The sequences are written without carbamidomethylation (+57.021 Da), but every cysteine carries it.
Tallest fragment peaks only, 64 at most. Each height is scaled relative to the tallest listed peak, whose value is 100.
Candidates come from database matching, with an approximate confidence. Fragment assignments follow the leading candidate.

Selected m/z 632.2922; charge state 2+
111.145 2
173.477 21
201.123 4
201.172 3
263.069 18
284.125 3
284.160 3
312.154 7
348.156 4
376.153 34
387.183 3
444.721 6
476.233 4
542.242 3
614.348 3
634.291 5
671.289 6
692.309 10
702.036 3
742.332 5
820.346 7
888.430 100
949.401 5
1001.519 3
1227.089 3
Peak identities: 888.43 = y_8, 376.15 = b_3, 263.07 = b_2, 692.31 = y_6, 312.15 = b_3-CH4SO, 444.72 = y_8(2+), 671.29 = PVSEEE internal, 201.12 = y_2-NH3, 348.16 = a_3, 476.23 = y_4, 542.24 = PVSEE internal, 1001.52 = y_9, 284.16 = PVS internal, 387.18 = y_7-H2O(2+)
Best match: M[Oxidation]DIPVSEEEAK
Conf.: 90%
Competing matches: n/a
Formula: C52H86N12O22S
Share of listed intensity explained: 77%
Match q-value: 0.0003
Taxon: Schizosaccharomyces japonicus

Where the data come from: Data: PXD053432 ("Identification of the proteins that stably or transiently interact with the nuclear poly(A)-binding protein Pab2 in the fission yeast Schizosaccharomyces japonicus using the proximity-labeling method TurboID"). Sample: Schizosaccharomyces japonicus. Conditions of this sample: material: vegetative cells; genotype: Pab2-TurboID fusion; treatment: bait: Pab2-TurboID proximity labeling; extract: streptavidin enrichment of biotinylated proteins. The digestion used trypsin. Instrument = Orbitrap Fusion; fragmentation = HCD.